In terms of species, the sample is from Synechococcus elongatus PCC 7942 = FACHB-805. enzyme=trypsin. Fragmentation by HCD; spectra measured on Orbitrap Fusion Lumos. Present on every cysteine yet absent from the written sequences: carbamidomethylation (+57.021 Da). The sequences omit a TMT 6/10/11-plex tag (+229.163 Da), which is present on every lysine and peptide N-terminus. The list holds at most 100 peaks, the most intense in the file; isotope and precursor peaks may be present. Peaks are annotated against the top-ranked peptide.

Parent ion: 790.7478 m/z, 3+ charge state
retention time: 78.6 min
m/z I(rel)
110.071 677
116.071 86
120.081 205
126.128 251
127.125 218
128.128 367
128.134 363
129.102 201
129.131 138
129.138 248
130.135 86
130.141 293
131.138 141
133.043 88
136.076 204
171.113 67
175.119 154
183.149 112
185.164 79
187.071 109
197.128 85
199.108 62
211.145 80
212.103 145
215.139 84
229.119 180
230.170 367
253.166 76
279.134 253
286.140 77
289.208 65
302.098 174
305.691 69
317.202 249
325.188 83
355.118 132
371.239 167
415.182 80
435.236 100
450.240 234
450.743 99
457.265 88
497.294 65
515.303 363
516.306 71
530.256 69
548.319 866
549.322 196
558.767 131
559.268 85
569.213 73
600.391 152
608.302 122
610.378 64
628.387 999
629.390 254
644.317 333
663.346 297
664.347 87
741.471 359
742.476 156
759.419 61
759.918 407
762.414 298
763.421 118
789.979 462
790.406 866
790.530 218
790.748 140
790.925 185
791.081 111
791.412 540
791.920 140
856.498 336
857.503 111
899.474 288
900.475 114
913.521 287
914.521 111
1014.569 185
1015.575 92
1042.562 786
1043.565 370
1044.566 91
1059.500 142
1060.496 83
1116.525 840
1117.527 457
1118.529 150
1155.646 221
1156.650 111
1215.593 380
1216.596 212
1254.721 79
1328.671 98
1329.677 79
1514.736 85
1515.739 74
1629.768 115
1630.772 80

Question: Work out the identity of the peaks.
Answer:
* 279.134 = y2 +PY
* 435.236 = y3 +R
* 548.319 = y4 +L
* 663.346 = y5 +D
* 762.414 = y6 +V
* 899.474 = y7 +H
* 450.240 = y7++
* 1059.500 = y8 +C
* 530.256 = y8++
* 1116.525 = y9 +G
* 558.767 = y9++
* 1215.593 = y10 +V
* 608.302 = y10++
* 1328.671 = y11 +L
* 1514.736 = y13 +GE
* 1629.768 = y14 +D
* 317.202 = b1 +S
* 515.303 = b3 +PT
* 628.387 = b4 +L
* 741.471 = b5 +I
* 856.498 = b6 +D
* 913.521 = b7 +G
* 1042.562 = b8 +E
* 1155.646 = b9 +L
* 1254.721 = b10 +V
* 497.294 = b3-H2O
* 610.378 = b4-H2O
* 289.208 = a1
* 600.391 = a4
* 1014.569 = a8
* 790.748 = precursor+++
* 171.113 = internal PT-CO
* 187.071 = internal GE
* 197.128 = internal TL-H2O
* 199.108 = internal PT
* 215.139 = internal TL
* 229.119 = internal ID
* 286.140 = internal IDG
* 302.098 = internal DGE
* 355.118 = internal GCH
* 415.182 = internal IDGE
* 110.071 = immonium H
* 133.043 = immonium C(cam)
* 136.076 = immonium Y
* 230.170 = intact tag
* 126.128 = reporter ion
* 127.125 = reporter ion
* 128.128 = reporter ion
* 128.134 = reporter ion
* 129.131 = reporter ion
* 129.138 = reporter ion
* 130.135 = reporter ion
* 130.141 = reporter ion
* 131.138 = reporter ion
* 450.743 = y7++ isotope
* 516.306 = b3 isotope
* 549.322 = y4 isotope
* 559.268 = y9++ isotope
* 629.390 = b4 isotope
* 664.347 = y5 isotope
* 742.476 = b5 isotope
* 763.421 = y6 isotope
* 791.081 = precursor+++ isotope
* 857.503 = b6 isotope
* 900.475 = y7 isotope
* 914.521 = b7 isotope
* 1015.575 = a8 isotope
* 1043.565 = b8 isotope
* 1044.566 = b8 2nd isotope
* 1060.496 = y8 isotope
* 1117.527 = y9 isotope
* 1118.529 = y9 2nd isotope
* 1156.650 = b9 isotope
* 1216.596 = y10 isotope
* 1329.677 = y11 isotope
* 1515.739 = y13 isotope
* 1630.772 = y14 isotope

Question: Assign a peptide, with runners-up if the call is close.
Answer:
* SPTLIDGELVGCHVDLRPY, 99%

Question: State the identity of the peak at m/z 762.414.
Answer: mz=762.414; ion=y6; description=the last 6 residues (VDLRPY), charge 1+